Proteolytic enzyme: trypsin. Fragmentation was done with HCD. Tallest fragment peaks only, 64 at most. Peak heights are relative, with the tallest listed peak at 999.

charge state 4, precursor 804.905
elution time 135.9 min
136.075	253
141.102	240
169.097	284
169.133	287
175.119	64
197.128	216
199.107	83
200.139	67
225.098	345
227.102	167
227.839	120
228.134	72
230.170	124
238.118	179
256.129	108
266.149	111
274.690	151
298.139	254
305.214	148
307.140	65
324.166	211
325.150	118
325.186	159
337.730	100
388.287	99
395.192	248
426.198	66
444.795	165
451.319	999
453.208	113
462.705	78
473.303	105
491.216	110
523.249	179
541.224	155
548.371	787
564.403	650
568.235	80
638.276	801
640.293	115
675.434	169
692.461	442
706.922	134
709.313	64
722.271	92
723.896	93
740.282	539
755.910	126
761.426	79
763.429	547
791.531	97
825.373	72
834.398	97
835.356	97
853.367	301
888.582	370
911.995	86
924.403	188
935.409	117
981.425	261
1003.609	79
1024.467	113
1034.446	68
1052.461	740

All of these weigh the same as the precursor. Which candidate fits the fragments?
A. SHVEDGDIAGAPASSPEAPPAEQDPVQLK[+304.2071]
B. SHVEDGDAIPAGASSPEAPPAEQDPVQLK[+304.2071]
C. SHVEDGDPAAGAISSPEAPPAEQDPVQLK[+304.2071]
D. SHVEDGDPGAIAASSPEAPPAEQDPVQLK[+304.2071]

Choose A, SHVEDGDIAGAPASSPEAPPAEQDPVQLK[+304.2071].

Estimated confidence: confident, 99%
Explained peaks: y(1) (451.319), y(2) (564.403), y(3) (692.461), y(4) (791.531), y(5) (888.582), y(5)++ (444.795), y(6) (1003.609), y(11)++ (763.429), y(14)++ (911.995), b(2) (225.098), b(3) (324.166), b(4) (453.208), b(5) (568.235), b(7) (740.282), b(8) (853.367), b(9) (924.403), b(9)++ (462.705), b(10) (981.425), b(10)++ (491.216), b(11) (1052.461), y(3)-NH3 (675.434), b(7)-H2O (722.271), b(8)-H2O (835.356), b(11)-H2O (1034.446), a(8) (825.373), a(11) (1024.467), int AP-CO (141.102), int AP (169.097), int PV-CO (169.133), int PV (197.128), int PE-CO (199.107), int VQ-CO (200.139), int PE (227.102), int VQ (228.134), int PAS-H2O (238.118), int PAS (256.129), int APP (266.149), int PEA (298.139), int PVQ (325.186), int PEAP (395.192), int PAEQ (426.198), int PPAEQ (523.249), int PAEQD (541.224), int PPAEQD (638.276), tag ion (305.214)